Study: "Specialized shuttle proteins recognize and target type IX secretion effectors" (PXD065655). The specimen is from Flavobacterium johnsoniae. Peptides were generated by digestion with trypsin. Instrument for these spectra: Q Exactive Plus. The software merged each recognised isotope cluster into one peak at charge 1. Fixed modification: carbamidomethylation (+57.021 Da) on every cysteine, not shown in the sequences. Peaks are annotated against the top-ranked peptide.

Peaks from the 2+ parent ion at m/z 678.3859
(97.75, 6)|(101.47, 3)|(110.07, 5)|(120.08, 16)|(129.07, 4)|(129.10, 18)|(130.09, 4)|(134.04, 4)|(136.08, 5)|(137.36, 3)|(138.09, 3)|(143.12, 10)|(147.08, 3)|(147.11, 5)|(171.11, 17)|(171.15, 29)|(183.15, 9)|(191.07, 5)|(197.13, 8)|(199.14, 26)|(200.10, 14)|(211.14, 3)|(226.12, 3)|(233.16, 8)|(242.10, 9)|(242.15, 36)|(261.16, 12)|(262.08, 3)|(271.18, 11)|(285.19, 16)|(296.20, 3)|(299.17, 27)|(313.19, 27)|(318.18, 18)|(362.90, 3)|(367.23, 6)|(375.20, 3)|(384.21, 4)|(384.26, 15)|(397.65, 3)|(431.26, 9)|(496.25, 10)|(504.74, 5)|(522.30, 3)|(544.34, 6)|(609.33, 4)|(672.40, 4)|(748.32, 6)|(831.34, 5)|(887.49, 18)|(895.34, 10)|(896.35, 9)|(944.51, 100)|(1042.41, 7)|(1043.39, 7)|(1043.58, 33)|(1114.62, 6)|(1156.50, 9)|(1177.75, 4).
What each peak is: y11 at 944.51, b3 at 242.15, y12 at 1043.58, b4 at 313.19, int. GAAV at 299.17, y10 at 887.49, y3 at 318.18, y1-H2O at 129.10, b2 at 171.11, a4 at 285.19, int. GAA at 200.10, y2 at 261.16, a2 at 143.12, y4 at 431.26, y13 at 1114.62, y5 at 544.34, y1 at 147.11, int. GA at 129.07, y1-NH3 at 130.09, y7 at 672.40, y12++ at 522.30
Putative IDs:
- IGAAVGGGTGALIGNK: confident, 99%
PTMs: none
Elemental formula: C58H102N18O19
Theoretical neutral mass: 1354.7569 Da
Share of listed intensity explained: 58%
Bonds covered: 11 of 15
Observed mass: 1354.757 Da
Termini: one end was not made by the enzyme
Residues whose order the peaks leave open: I1-G2, G7-T9, G10-A11